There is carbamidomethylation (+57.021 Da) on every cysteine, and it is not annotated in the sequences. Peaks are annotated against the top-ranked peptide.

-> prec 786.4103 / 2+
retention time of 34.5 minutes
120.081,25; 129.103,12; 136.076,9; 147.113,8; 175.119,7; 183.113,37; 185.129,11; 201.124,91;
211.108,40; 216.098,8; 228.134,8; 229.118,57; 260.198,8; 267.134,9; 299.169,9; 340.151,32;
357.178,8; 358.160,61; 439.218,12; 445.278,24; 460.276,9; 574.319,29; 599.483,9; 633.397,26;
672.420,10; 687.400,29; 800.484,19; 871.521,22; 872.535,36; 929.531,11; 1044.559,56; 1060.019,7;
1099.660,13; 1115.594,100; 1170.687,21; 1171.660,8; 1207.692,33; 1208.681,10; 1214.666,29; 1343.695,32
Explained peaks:
ion	m/z
y10	1115.594
a2	201.124
b3	358.160
b2	229.118
y9	1044.559
b2-H2O	211.108
y12	1343.695
b3-H2O	340.151
y6	687.400
y5	574.319
y11	1214.666
y4	445.278
y7	800.484
b4-H2O	439.218
y1-H2O	129.103
internal LA	185.129
y8	929.531
internal NLA	299.169
y1	147.113
internal LEN	357.178
internal NL	228.134
Peptide: EVEVADELLENLAK
Reliability: very strong, 99%
Modified residues: none; Chemical formula: C68H114N16O26; Precursor mass error: -1.9 ppm; Backbone bonds with an ion: 10 of 13; Source protein: Golgi to ER traffic protein 4 homolog (GET4, Q7L5D6); Residues: 97-110; Taxon: Homo sapiens; Neutral mass: 1570.806 Da; Order not fixed by the main ion series: E1-V2, N11-A13

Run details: Material from Homo sapiens was analysed. Sample conditions: run type: fraction series; strain: Hep3B; material: cells; health: hepatocellular carcinoma; method: Q Exactive, data-dependent LC-MS/MS; fraction: fraction 24. Note that fragmentation was by HCD.